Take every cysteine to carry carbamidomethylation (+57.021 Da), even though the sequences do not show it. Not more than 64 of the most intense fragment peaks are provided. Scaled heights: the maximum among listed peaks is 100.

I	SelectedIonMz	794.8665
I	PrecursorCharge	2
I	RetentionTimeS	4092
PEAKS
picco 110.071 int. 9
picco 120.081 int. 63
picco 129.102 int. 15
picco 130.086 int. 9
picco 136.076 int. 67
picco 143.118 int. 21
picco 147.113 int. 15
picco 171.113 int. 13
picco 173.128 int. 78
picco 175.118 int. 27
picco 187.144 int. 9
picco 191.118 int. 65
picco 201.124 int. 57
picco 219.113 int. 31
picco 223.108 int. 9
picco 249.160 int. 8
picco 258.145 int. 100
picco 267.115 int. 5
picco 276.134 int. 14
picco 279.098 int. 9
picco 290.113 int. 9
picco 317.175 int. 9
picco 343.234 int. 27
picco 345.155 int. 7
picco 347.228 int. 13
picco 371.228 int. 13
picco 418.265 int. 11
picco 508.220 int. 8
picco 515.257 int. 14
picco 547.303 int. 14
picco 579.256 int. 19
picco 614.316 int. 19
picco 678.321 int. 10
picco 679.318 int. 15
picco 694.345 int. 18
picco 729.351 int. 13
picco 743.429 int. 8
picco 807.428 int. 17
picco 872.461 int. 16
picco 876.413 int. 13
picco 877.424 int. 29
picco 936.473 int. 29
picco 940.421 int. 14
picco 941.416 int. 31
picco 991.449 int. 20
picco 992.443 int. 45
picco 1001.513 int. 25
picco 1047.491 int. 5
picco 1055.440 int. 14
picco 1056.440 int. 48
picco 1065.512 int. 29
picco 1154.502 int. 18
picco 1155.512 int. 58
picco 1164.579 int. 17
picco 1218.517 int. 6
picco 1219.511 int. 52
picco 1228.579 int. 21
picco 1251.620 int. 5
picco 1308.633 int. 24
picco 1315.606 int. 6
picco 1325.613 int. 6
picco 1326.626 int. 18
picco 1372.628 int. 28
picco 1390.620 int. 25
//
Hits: {"SLGLYDFDVAM[Oxidation]ADR": "99%"}
Modifications: oxidation on M11
Formula: C69H105N17O24S
Theoretical neutral mass: 1587.7239 Da
Precursor error: -3.4 ppm
Explained intensity: 39%
Backbone bonds with an ion: 10 of 13
Source protein: Uncharacterized protein (SMACR_07351, A0A8S8ZNR5)
Protein's organism: Sordaria macrospora
Peak identities: 120.081 imm. F, 136.076 imm. Y, 173.128 a2, 175.118 y1, 201.124 b2, 258.145 b3, 343.234 a4, 371.228 b4, 508.220 y4, 515.257 y5-CH4SO, 579.256 y5, 678.321 y6, 729.351 y7-CH4SO, 940.421 y8, 991.449 y9-CH4SO, 1055.440 y9, 1218.517 y10, 1228.579 b11

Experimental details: The sample under study is from Sordaria macrospora. The sample: strain: R19027 (wild type); genotype: wild type; genome: PRJNA391581; material: mycelium; time: 7 days; medium: BMM liquid medium; method: trypsin digestion, pH 8. The enzyme used for digestion was trypsin.